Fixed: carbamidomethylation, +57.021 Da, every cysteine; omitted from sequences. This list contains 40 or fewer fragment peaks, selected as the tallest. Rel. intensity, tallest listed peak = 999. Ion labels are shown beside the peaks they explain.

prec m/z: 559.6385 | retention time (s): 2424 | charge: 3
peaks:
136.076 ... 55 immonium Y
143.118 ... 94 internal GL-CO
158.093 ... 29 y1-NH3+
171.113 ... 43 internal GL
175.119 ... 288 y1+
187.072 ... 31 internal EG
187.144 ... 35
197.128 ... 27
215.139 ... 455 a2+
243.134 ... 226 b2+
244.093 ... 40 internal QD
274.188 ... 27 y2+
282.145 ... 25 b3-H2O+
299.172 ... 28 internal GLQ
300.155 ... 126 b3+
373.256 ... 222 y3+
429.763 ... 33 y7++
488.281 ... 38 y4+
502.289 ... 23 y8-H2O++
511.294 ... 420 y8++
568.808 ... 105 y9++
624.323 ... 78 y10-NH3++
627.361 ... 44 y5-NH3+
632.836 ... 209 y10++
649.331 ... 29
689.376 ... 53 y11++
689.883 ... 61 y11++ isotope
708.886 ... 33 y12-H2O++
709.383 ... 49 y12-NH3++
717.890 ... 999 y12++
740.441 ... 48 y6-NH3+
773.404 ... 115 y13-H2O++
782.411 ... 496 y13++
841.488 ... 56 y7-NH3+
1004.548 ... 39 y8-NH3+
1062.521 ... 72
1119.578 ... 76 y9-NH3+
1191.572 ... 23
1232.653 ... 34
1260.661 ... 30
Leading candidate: IEGLQDYTIRDVVR
How sure: confident, 99%
Could also be: -
Mods: none; Elemental formula: C73H121N21O24; Calculated mass: 1675.8893 Da; Precursor mass error: +2.6 ppm; Bond coverage: 11 of 13; Taxon: Mus musculus

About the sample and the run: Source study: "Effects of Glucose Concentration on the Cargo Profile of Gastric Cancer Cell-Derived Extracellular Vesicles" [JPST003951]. organism=Mus musculus. The proteins underwent trypsin digestion. Data acquired on Q Exactive.